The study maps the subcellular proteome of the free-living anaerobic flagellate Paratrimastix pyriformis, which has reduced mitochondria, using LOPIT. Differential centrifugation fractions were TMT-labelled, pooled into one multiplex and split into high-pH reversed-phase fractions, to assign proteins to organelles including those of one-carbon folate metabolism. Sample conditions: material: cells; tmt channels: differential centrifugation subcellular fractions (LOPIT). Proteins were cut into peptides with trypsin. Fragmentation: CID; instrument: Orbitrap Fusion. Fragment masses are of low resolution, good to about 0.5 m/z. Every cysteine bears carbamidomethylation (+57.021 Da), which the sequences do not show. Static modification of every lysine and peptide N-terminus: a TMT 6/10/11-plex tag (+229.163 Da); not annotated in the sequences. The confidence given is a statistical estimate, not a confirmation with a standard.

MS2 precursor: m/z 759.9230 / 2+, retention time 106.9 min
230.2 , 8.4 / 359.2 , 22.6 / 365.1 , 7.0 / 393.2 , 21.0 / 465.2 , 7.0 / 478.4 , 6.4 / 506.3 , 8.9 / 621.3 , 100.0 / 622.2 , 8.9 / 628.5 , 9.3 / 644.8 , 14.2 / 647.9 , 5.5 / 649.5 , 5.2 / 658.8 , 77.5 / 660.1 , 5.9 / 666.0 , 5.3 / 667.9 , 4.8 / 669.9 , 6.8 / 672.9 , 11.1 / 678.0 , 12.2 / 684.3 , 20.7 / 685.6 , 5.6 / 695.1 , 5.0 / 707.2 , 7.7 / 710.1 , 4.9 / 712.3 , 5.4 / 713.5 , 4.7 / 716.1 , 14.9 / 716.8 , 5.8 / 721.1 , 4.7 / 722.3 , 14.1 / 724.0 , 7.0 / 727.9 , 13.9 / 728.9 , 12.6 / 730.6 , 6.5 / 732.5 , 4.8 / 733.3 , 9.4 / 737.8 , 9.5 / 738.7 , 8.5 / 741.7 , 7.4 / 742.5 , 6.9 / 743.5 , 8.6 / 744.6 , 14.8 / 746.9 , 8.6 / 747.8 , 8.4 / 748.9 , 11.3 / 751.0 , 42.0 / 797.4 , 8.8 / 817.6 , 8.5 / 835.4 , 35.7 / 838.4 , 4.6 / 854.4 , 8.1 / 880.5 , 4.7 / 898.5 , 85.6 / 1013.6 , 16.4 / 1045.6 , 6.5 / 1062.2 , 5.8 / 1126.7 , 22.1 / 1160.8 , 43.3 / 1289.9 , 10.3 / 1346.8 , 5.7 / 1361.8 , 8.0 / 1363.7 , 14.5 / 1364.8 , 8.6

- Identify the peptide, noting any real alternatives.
  YIDTLPLDRPS
Probability: 0.99
Other contenders: none

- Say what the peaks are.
  359.2: y3, 365.1: a1, 393.2: b1, 478.4: a2, 506.3: b2, 621.3: b3, 622.2: b3+i, 658.8: b9^2, 684.3: y6, 722.3: b4, 751.0: prec-H2O^2, 797.4: y7, 835.4: b5, 880.5: y8-H2O, 898.5: y8, 1013.6: y9, 1045.6: b7, 1126.7: y10

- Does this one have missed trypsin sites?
  No site was missed.

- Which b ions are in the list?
  b1, b2, b3, b4, b5, b7 and b9.

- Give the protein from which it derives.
  Uncharacterized protein (PAPYR_5637, A0ABQ8UMV8), residues 997 to 1007.